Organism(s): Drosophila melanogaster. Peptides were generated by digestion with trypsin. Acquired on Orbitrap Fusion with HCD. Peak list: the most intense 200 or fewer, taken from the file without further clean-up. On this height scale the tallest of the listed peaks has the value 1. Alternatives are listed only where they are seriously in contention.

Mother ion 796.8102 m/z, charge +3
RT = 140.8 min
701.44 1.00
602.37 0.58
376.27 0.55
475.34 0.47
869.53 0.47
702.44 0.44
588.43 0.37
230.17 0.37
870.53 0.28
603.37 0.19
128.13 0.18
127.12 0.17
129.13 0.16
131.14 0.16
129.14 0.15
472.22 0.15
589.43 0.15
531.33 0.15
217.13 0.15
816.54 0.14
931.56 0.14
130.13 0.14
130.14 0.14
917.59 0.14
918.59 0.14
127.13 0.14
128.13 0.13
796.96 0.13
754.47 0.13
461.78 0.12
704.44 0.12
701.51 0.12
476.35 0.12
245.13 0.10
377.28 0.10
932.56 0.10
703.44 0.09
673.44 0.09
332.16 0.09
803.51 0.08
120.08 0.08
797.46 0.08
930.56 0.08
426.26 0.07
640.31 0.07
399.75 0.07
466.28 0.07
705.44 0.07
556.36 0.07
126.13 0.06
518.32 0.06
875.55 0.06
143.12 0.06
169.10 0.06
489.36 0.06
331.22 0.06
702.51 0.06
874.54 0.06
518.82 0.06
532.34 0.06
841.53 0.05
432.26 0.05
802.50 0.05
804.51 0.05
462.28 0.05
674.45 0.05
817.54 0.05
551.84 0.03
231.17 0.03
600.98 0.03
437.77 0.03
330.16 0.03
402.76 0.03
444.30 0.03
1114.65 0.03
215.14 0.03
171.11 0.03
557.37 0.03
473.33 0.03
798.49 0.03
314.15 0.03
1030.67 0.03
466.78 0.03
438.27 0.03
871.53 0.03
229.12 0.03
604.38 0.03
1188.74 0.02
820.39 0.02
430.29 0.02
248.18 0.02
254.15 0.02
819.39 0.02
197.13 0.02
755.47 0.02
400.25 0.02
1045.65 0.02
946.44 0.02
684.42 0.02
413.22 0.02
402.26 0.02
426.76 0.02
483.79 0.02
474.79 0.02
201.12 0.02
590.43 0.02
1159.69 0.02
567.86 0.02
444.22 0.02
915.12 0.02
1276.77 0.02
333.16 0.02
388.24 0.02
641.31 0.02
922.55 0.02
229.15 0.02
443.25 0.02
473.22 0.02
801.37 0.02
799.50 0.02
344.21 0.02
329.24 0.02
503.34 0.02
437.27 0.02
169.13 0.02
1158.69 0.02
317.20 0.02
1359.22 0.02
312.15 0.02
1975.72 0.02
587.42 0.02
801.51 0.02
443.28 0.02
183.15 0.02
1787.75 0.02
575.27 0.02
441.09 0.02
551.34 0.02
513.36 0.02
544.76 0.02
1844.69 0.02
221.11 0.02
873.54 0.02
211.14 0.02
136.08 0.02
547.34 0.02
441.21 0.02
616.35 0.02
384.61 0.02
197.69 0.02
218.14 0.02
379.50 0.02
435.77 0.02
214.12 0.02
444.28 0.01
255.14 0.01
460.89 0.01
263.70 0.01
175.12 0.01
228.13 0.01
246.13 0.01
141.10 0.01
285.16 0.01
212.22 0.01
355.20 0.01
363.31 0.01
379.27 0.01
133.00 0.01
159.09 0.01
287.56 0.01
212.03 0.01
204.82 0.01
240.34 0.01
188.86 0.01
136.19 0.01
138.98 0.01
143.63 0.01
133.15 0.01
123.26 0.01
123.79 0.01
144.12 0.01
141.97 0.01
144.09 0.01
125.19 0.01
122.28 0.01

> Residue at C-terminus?
K (lysine).

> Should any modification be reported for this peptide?
Yes, it bears a TMT 6/10/11-plex tag on the N-terminus and a TMT 6/10/11-plex tag on K19.

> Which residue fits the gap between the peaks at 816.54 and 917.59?
For a gap of 101.05, the match is threonine (T), with residue mass 101.05.

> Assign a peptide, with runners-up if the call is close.
- [+229.1629]-TTVAVPAPFSGTLTDILVK[+229.1629], confident

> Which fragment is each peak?
120.08 [immonium F] | 126.13 [reporter ion] | 127.12 [reporter ion] | 127.13 [reporter ion] | 128.13 [reporter ion] | 128.13 [reporter ion] | 129.13 [reporter ion] | 129.14 [reporter ion] | 130.13 [reporter ion] | 130.14 [reporter ion] | 131.14 [reporter ion] | 141.10 [int(PA-CO)] | 143.12 [int(VA-CO)] | 144.12 [int(VA-CO) 13C] | 169.10 [int(PA)] | 169.13 [int(VP-CO)] | 171.11 [int(VA)] | 197.13 [int(VP)] | 201.12 [int(TV)] | 215.14 [int(TL)] | 217.13 [int(PF-CO)] | 218.14 [int(PF-CO) 13C] | 229.12 [int(DI)] | 230.17 [whole tag] | 231.17 [whole tag 13C] | 245.13 [int(PF)] | 246.13 [int(PF) 13C] | 312.15 [int(LTD-H2O)] | 314.15 [int(PFS-H2O)] | 330.16 [int(LTD)] | 331.22 [b1] | 332.16 [int(PFS)] | 333.16 [int(PFS) 13C] | 376.27 [y1] | 377.28 [y1 13C] | 413.22 [int(PAPF)] | 432.26 [b2] | 443.25 [int(LTDI)] | 475.34 [y2] | 476.35 [y2 13C] | 503.34 [a3] | 531.33 [b3] | 532.34 [b3 13C] | 588.43 [y3] | 589.43 [y3 13C] | 590.43 [y3 13C2] | 602.37 [b4] | 603.37 [b4 13C] | 604.38 [b4 13C2] | 673.44 [a5] | 674.45 [a5 13C] | 701.44 [b5] | 701.51 [y4] | 702.44 [b5 13C] | 702.51 [y4 13C] | 703.44 [b5 13C2] | 798.49 [b6] | 799.50 [b6 13C] | 816.54 [y5] | 817.54 [y5 13C] | 841.53 [a7] | 869.53 [b7] | 870.53 [b7 13C] | 871.53 [b7 13C2] | 917.59 [y6] | 918.59 [y6 13C] | 1030.67 [y7] | 1188.74 [y9]